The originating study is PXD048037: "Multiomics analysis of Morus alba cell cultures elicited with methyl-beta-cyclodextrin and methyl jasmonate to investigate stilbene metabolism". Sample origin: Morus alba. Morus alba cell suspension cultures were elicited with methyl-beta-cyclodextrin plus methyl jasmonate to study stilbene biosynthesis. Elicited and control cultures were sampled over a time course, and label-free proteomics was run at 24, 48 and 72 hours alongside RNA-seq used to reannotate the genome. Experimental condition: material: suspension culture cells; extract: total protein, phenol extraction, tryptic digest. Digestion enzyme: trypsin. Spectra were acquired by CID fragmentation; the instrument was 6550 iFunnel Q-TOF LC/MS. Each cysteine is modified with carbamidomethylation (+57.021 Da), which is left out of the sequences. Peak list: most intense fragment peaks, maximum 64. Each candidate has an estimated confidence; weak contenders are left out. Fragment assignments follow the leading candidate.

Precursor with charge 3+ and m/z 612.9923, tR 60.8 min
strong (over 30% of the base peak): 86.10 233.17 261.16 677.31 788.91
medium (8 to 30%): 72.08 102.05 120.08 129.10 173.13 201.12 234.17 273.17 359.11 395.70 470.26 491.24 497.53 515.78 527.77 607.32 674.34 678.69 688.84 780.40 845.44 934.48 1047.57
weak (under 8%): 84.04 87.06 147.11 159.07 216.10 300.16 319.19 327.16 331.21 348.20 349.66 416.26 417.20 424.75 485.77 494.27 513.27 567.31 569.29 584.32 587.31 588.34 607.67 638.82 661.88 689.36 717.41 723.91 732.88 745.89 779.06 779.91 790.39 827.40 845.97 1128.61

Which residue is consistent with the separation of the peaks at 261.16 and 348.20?
The gap is 87.04, which matches serine (S), residue mass 87.03.

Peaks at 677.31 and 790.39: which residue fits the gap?
The peaks are 113.08 apart, matching leucine or isoleucine (L/I) with residue mass 113.08.

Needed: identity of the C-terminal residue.
K, that is, lysine.

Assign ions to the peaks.
147.11 → y1 +K
319.19 → y3 +TA
491.24 → y5 +GD
677.31 → y7 +GE
790.39 → y8 +L
395.70 → y8++
688.84 → y13++
788.91 → y15++ +SL
845.44 → y16++ +L
261.16 → b2 +FL
348.20 → b3 +S
934.48 → b8
1047.57 → b9 +I
201.12 → y2-NH3
417.20 → y4-NH3
779.91 → y15-H2O++
780.40 → y15-NH3++
233.17 → a2
607.32 → precursor-NH3+++
86.10 → imm L/I
102.05 → imm E
120.08 → imm F

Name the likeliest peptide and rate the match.
FLSLTDKEILGEGDTAK
Confidence: 99%

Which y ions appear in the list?
y1, y3, y5, y7, y8, y13, y15 and y16.

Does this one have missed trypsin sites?
Cleavage was missed after K7, for a total of 1.

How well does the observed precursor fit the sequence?
The error is +1.9 ppm, given a calculated m/z of 612.9912.

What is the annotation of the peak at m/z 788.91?
m/z 788.91 is due to y15++, that is, the last 15 residues (SLTDKEILGEGDTAK), charge 2+.